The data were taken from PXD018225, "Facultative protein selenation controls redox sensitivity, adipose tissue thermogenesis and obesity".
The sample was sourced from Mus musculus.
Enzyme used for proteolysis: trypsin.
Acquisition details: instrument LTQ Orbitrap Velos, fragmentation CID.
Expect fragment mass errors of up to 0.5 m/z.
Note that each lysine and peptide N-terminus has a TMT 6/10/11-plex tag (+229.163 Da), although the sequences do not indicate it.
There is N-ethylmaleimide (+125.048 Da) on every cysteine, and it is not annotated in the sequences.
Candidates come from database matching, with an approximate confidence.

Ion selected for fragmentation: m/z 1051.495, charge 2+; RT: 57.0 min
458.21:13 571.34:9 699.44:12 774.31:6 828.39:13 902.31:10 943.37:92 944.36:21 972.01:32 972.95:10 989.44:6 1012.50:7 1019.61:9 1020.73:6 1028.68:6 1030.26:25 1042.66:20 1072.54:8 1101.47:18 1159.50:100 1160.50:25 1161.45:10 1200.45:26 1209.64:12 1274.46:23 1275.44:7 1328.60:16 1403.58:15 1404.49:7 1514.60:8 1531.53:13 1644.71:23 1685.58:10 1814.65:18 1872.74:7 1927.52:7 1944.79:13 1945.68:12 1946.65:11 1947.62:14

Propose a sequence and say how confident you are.
CLQEDSAVQCEELR - 0.99

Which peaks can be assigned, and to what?
458.21	b1
571.34	b2
699.44	b3
774.31	y5
828.39	b4
902.31	y6
943.37	b5
944.36	b5 13C
1012.50	b6-18
1030.26	b6
1042.66	precursor-18^2
1072.54	y8
1101.47	b7
1159.50	y9
1160.50	y9 13C
1200.45	b8
1274.46	y10
1275.44	y10 13C
1328.60	b9
1403.58	y11
1404.49	y11 13C
1514.60	y12-17
1531.53	y12
1644.71	y13
1685.58	b11
1814.65	b12

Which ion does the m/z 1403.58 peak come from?
The signal at m/z 1403.58 is annotated y11: the last 11 residues (EDSAVQCEELR), charge 1+.

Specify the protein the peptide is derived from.
GRIP and coiled-coil domain-containing protein 2 (Gcc2, Q8CHG3), residues 808 to 821.

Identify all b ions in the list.
b1, b2, b3, b4, b5, b6, b7, b8, b9, b11 and b12.

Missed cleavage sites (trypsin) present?
It has none.